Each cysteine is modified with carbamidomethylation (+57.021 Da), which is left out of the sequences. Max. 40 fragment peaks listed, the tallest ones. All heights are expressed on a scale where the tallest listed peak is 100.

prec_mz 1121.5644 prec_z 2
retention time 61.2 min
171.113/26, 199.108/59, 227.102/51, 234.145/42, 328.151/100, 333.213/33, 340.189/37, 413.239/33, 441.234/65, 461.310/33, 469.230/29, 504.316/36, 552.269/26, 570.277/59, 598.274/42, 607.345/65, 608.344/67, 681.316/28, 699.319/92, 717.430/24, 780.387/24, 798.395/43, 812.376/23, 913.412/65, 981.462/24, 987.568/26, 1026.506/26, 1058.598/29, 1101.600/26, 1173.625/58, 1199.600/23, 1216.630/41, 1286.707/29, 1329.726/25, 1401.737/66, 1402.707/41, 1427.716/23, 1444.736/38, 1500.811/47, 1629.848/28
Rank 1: TPELEEVDIDAANQNVK[+43.0058]VSK [fairly confident]
Modifications: carbamylation on K17
Theoretical neutral mass: 2241.1125 Da
Precursor error: +0.8 ppm
Share of listed intensity explained: 68%
Bonds covered: 13 of 19
Stretches of unproven order: T1-P2, A11-Q14, N15-V16, S19-K20
Peak assignments:
- 328.151: b3
- 699.319: b6
- 913.412: b8
- 441.234: b4
- 570.277: b5
- 199.108: b2
- 227.102: internal-PE
- 798.395: b7
- 598.274: internal-PELEE
- 234.145: y2
- 1216.630: y11
- 1444.736: y13
- 340.189: internal-PEL
- 504.316: y4
- 333.213: y3
- 413.239: a4
- 469.230: internal-PELE
- 681.316: b6-18
- 171.113: a2
- 1101.600: y10
- 1026.506: b9
- 552.269: b5-18
- 1329.726: y12
- 717.430: y6
- 780.387: b7-18
- 1427.716: y13-17
- 1199.600: y11-17

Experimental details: Taxon: Dreissena polymorpha. Proteolysis was carried out with trypsin. Run on Q Exactive.